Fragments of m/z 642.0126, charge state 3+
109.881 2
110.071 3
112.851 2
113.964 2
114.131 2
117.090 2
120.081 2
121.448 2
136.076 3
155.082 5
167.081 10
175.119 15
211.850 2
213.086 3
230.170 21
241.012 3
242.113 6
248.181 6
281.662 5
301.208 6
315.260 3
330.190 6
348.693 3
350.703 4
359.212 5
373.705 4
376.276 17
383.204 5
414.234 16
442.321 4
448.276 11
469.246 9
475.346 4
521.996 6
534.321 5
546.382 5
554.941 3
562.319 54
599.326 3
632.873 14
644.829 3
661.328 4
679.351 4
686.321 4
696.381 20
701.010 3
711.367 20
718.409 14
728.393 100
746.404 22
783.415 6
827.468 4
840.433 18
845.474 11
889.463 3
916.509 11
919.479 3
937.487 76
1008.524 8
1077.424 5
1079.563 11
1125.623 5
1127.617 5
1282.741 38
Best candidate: (tmt)-AFNPSVAAPGSPSLSHR
Estimated confidence: 99%
Modified residues: a TMT 6/10/11-plex tag on the N-terminus; Formula: C82[13C]4H135N24[15N]O25; Intensity explained: 67%; Observed mass: 1923.016 Da
What each peak is:
109.881 2 n/a
110.071 3 imm(H)
112.851 2 n/a
113.964 2 n/a
114.131 2 n/a
117.090 2 n/a
120.081 2 imm(F)
121.448 2 n/a
136.076 3 n/a
155.082 5 PG internal
167.081 10 n/a
175.119 15 y1
211.850 2 n/a
213.086 3 n/a
230.170 21 intact tag
241.012 3 n/a
242.113 6 PGS internal
248.181 6 n/a
281.662 5 n/a
301.208 6 b1
315.260 3 n/a
330.190 6 n/a
348.693 3 y6^2+
350.703 4 n/a
359.212 5 n/a
373.705 4 n/a
376.276 17 n/a
383.204 5 y7-H2O^2+
414.234 16 n/a
442.321 4 n/a
448.276 11 b2
469.246 9 y9^2+
475.346 4 n/a
521.996 6 n/a
534.321 5 a3
546.382 5 n/a
554.941 3 n/a
562.319 54 b3
599.326 3 y5
632.873 14 n/a
644.829 3 n/a
661.328 4 n/a
679.351 4 y6-NH3
686.321 4 n/a
696.381 20 y6
701.010 3 n/a
711.367 20 n/a
718.409 14 a5
728.393 100 b5-H2O
746.404 22 b5
783.415 6 y7
827.468 4 b6-H2O
840.433 18 y8
845.474 11 b6
889.463 3 n/a
916.509 11 b7
919.479 3 y9-H2O
937.487 76 y9
1008.524 8 y10
1077.424 5 n/a
1079.563 11 y11
1125.623 5 n/a
1127.617 5 n/a
1282.741 38 n/a

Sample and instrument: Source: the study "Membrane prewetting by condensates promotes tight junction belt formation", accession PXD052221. Organism of origin: Canis lupus familiaris. Recorded for this sample: strain: MDCK-II. The protein sample was treated with trypsin for digestion. Acquisition was done on Orbitrap Fusion Lumos.